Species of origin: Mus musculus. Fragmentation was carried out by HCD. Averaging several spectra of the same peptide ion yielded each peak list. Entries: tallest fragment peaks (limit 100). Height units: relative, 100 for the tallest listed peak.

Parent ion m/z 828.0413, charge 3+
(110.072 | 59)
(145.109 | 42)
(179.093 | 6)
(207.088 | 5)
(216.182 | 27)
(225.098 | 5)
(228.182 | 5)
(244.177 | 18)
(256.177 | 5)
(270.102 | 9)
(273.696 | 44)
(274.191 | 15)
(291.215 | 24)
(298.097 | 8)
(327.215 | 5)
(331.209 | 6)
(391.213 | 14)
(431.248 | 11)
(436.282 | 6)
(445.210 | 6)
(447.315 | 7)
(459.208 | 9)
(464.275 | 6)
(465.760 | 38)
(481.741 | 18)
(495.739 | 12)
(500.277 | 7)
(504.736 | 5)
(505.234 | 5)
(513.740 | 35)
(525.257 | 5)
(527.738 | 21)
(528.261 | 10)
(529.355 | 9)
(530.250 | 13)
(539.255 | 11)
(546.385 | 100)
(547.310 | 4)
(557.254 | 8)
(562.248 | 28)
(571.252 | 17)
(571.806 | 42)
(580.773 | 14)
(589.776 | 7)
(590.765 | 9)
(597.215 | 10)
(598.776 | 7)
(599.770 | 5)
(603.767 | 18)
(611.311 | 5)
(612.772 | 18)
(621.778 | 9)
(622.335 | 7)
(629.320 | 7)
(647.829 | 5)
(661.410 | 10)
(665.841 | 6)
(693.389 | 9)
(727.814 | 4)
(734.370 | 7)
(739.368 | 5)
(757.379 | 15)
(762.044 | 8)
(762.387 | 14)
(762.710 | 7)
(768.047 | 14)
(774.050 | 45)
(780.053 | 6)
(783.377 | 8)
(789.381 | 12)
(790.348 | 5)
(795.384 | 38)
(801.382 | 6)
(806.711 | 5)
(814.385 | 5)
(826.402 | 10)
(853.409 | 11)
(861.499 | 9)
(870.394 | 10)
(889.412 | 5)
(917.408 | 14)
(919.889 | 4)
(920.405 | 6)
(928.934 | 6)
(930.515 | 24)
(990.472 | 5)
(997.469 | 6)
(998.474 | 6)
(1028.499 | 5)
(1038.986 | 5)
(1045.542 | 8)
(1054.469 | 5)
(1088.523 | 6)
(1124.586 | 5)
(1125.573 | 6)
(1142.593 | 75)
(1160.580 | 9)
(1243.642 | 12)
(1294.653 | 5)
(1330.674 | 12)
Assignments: 291.215 (y(1) +K[iTRAQ4plex]), 447.315 (y(2) +R), 546.385 (y(3) +V), 273.696 (y(3) 2+), 661.410 (y(4) +D), 331.209 (y(4) 2+), 861.499 (y(6) +AE), 431.248 (y(6) 2+), 244.177 (b(1) +[iTRAQ4plex]-V), 391.213 (b(2) +M[Oxidation]), 629.320 (b(4) +HT), 757.379 (b(5) +Q), 917.408 (b(6) +C[Carbamidomethyl]), 459.208 (b(6) 2+), 1054.469 (b(7) +H), 527.738 (b(7) 2+), 571.252 (b(8) 2+ +S), 621.778 (b(9) 2+ +T), 727.814 (b(11) 2+ +PD), 274.191 (y(1)-NH3), 529.355 (y(3)-NH3), 930.515 (y(7)-H3PO4), 465.760 (y(7)-H3PO4 2+), 1045.542 (y(8)-H3PO4), 1142.593 (y(9)-H3PO4), 1243.642 (y(10)-H3PO4), 1330.674 (y(11)-H3PO4), 665.841 (y(11)-H3PO4 2+), 734.370 (y(12)-H3PO4 2+), 814.385 (y(13)-H3PO4 2+), 928.934 (y(15)-H3PO4 2+), 997.469 (y(16)-H3PO4 2+), 327.215 (b(2)-CH4SO), 464.275 (b(3)-CH4SO), 611.311 (b(4)-H2O), 693.389 (b(5)-CH4SO), 739.368 (b(5)-H2O), 853.409 (b(6)-CH4SO), 990.472 (b(7)-CH4SO), 562.248 (b(8)-H2O 2+), 612.772 (b(9)-H2O 2+), 919.889 (b(15)-H3PO4 2+), 216.182 (a(1)), 500.277 (a(3)), 889.412 (a(6)), 795.384 (prec-H3PO4 3+), 806.711 (prec-CH4SO 3+), 207.088 (int(HS-H2O)), 225.098 (int(HS)), 228.182 (int(VR-CO)), 256.177 (int(VR)), 270.102 (int(C[Carbamidomethyl]H-CO)), 298.097 (int(C[Carbamidomethyl]H)), 110.072 (imm H), 145.109 (cleaved tag), 920.405 (b(15)-H3PO4 2+ 13C)
ID: [iTRAQ4plex]-VM[Oxidation]HTQC[Carbamidomethyl]HSTPDS[Phospho]AEDVRK[iTRAQ4plex]
Reliability: 99%
Bonds covered: 14 of 17 | Organism: Mus musculus